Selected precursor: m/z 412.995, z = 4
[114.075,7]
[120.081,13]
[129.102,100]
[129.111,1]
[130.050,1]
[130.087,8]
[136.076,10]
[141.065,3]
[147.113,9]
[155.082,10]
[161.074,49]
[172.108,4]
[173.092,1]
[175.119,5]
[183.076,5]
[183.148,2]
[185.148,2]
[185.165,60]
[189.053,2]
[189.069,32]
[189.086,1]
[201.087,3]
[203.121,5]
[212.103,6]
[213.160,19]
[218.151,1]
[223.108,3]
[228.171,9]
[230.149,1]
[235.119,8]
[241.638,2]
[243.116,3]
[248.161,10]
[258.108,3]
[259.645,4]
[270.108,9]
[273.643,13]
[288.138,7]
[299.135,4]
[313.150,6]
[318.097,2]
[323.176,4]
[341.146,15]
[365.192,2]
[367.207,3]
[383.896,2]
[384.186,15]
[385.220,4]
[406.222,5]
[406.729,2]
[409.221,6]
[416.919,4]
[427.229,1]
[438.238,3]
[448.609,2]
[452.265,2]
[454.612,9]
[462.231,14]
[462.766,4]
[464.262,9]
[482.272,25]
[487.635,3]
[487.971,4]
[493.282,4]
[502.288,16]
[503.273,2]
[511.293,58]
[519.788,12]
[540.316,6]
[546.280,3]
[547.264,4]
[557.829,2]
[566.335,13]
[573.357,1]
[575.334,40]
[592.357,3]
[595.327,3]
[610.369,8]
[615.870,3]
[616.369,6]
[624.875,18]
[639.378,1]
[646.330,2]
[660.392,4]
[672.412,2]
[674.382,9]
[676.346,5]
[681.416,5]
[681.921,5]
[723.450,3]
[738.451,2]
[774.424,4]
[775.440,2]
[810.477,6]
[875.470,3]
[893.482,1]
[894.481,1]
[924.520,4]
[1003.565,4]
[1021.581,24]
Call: GMVLVKPNSIKPHTK
Conf.: secure, 99%
Elemental formula: C74H129N21O19S
Calculated mass: 1647.9494 Da
Share of listed intensity explained: 70%
Backbone bonds with an ion: 13 of 14
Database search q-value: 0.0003
Residues whose order the peaks leave open: G1-M2
Peaks accounted for: 129.102 (y1-H2O) | 130.087 (y1-NH3) | 147.113 (y1) | 161.074 (a2) | 185.165 (int. VL-CO) | 189.069 (b2) | 212.103 (int. PN) | 213.160 (int. VL) | 228.171 (int. VK) | 230.149 (y2-H2O) | 235.119 (int. PH) | 241.638 (y4^2) | 248.161 (y2) | 288.138 (b3) | 299.135 (int. PNS) | 367.207 (y3-H2O) | 383.896 (y10^3) | 385.220 (y3) | 416.919 (y11^3) | 427.229 (int. KPNS) | 454.612 (y12^3) | 462.766 (y8^2) | 464.262 (y4-H2O) | 482.272 (y4) | 487.635 (y13^3) | 487.971 (y13^3 13C) | 502.288 (y9-H2O^2) | 511.293 (y9^2) | 540.316 (int. PNSIK) | 566.335 (y10-H2O^2) | 575.334 (y10^2) | 592.357 (y5-H2O) | 610.369 (y5) | 615.870 (y11-H2O^2) | 624.875 (y11^2) | 672.412 (y12-H2O^2) | 681.416 (y12^2) | 681.921 (y12^2 13C) | 723.450 (y6) | 810.477 (y7) | 924.520 (y8) | 1003.565 (y9-H2O) | 1021.581 (y9)

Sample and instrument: The digestion used trypsin. Run on Q Exactive, fragmented with HCD.